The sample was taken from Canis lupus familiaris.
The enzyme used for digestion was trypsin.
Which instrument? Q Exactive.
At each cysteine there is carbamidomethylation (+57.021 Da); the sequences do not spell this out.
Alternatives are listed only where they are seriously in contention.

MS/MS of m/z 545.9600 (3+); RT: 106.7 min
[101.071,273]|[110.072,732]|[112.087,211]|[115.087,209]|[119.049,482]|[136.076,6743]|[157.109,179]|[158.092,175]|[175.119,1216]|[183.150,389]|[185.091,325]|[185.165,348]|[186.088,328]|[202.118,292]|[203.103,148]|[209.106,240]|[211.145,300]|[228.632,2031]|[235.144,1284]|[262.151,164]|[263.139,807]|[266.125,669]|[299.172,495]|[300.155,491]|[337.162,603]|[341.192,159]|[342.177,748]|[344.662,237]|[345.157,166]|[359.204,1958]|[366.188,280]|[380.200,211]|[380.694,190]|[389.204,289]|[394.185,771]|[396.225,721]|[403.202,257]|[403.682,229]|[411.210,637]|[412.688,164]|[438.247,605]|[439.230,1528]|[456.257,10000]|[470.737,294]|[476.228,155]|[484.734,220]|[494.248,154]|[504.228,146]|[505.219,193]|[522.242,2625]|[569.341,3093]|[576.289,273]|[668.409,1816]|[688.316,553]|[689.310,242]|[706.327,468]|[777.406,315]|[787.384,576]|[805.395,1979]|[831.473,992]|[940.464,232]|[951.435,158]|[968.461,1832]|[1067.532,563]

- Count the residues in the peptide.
  The peptide is 15 residues long.

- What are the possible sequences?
  1. GQAHQPSVYVLPPSR | very strong

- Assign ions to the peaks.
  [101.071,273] Q immonium|[110.072,732] H immonium|[112.087,211] R-NH3 immonium|[115.087,209] ?|[119.049,482] ?|[136.076,6743] Y immonium|[157.109,179] y1-H2O+|[158.092,175] a2+|[175.119,1216] y1+|[183.150,389] int LP-CO|[185.091,325] int PS|[185.165,348] ?|[186.088,328] b2+|[202.118,292] ?|[203.103,148] ?|[209.106,240] int AH|[211.145,300] int LP|[228.632,2031] y4++|[235.144,1284] int VY-CO|[262.151,164] y2+|[263.139,807] int VY|[266.125,669] int HQ|[299.172,495] ?|[300.155,491] ?|[337.162,603] int QAH|[341.192,159] y3-H2O+|[342.177,748] y3-NH3+|[344.662,237] b7-H2O++|[345.157,166] b7-NH3++|[359.204,1958] y3+|[366.188,280] a4+|[380.200,211] ?|[380.694,190] ?|[389.204,289] ?|[394.185,771] b4+|[396.225,721] ?|[403.202,257] b8++|[403.682,229] ?|[411.210,637] ?|[412.688,164] ?|[438.247,605] y4-H2O+|[439.230,1528] y4-NH3+|[456.257,10000] y4+|[470.737,294] ?|[476.228,155] ?|[484.734,220] b9++|[494.248,154] a5+|[504.228,146] b5-H2O+|[505.219,193] b5-NH3+|[522.242,2625] b5+|[569.341,3093] y5+|[576.289,273] ?|[668.409,1816] y6+|[688.316,553] b7-H2O+|[689.310,242] ?|[706.327,468] b7+|[777.406,315] a8+|[787.384,576] b8-H2O+|[805.395,1979] b8+|[831.473,992] y7+|[940.464,232] a9+|[951.435,158] b9-NH3+|[968.461,1832] b9+|[1067.532,563] b10+

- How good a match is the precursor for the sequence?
  The mass error is +3.2 ppm, as the calculated m/z is 545.9582.

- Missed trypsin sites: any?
  None.